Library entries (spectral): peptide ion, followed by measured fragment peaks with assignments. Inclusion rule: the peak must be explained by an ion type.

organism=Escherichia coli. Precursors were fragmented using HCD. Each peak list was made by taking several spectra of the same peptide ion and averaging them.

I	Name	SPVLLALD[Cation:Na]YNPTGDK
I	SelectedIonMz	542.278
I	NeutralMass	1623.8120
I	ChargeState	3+
157.097 = 1000 "a2"
185.092 = 765 "b2"
1115.500 = 599 "y10"
147.113 = 457 "y1"
136.076 = 453 "immonium Y"
129.102 = 350 "y1-H2O"
931.377 = 329 "y8"
1044.463 = 323 "y9"
284.160 = 321 "b3"
130.087 = 320 "y1-NH3"
517.262 = 311 "y5"
319.161 = 241 "y3"
1228.582 = 226 "y11"
310.213 = 213 "int. PVL"
420.211 = 180 "y4"
262.139 = 126 "y2"
558.252 = 99 "y10²⁺"
266.148 = 94 "b3-H2O"
371.156 = 93 "int. PTGD"
614.800 = 90 "y11²⁺"
326.245 = 87 "int. VLL"
$$$$
Confidence in the match: 0.99

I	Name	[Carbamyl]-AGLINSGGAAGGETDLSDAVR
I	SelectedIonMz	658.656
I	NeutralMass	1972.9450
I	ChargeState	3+
285.155 = 1000 "b3"
547.283 = 630 "y5"
257.160 = 584 "a3"
660.367 = 556 "y6"
1119.524 = 509 "y11"
876.440 = 488 "y8"
775.394 = 439 "y7"
172.071 = 380 "b2"
345.224 = 364 "y3"
175.119 = 361 "y1"
1190.565 = 238 "y12"
398.240 = 223 "b4"
115.050 = 209 "b1"
460.250 = 185 "y4"
1062.507 = 180 "y10"
202.082 = 159 "int. NS"
129.066 = 153 "int. GA"
187.071 = 133 "int. GE"
1005.484 = 131 "y9"
201.123 = 115 "int. LS"
102.055 = 113 "immonium E"
101.071 = 113 "int. GA-CO"
1101.515 = 112 "y11-H2O"
316.126 = 104 "int. NSGG"
228.134 = 101 "int. IN"
186.087 = 98 "int. GGA"
171.112 = 90 "int. GL"
143.118 = 88 "int. GL-CO"
217.081 = 84 "int. TD"
229.116 = 79 "int. DL"
244.092 = 74 "int. GGE"
274.187 = 73 "y2"
429.722 = 65 "y8-H2O²⁺"
273.118 = 61 "int. SGGA"
159.077 = 58 "int. GE-CO"
$$$$
Confidence in the match: 0.99

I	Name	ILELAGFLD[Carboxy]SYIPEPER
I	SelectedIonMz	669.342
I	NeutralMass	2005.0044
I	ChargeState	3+
627.310 = 1000 "y5"
199.181 = 977 "a2"
227.176 = 616 "b2"
401.215 = 563 "y3"
356.218 = 369 "b3"
175.119 = 265 "y1"
427.256 = 111 "int. LELA"
740.394 = 108 "y6"
744.431 = 80 "b7"
276.134 = 70 "int. AGF"
314.166 = 69 "int. ELA"
185.129 = 63 "int. LA"
609.299 = 61 "y5-H2O"
384.187 = 57 "y3-NH3"
177.102 = 54 "int. GF-CO"
296.161 = 53 "int. ELA-H2O"
530.257 = 51 "y4"
205.097 = 49 "int. GF"
242.150 = 47 "int. LAG"
512.247 = 42 "y4-H2O"
469.303 = 42 "b4"
540.340 = 41 "b5"
157.134 = 41 "int. LA-CO"
$$$$
Confidence in the match: 0.99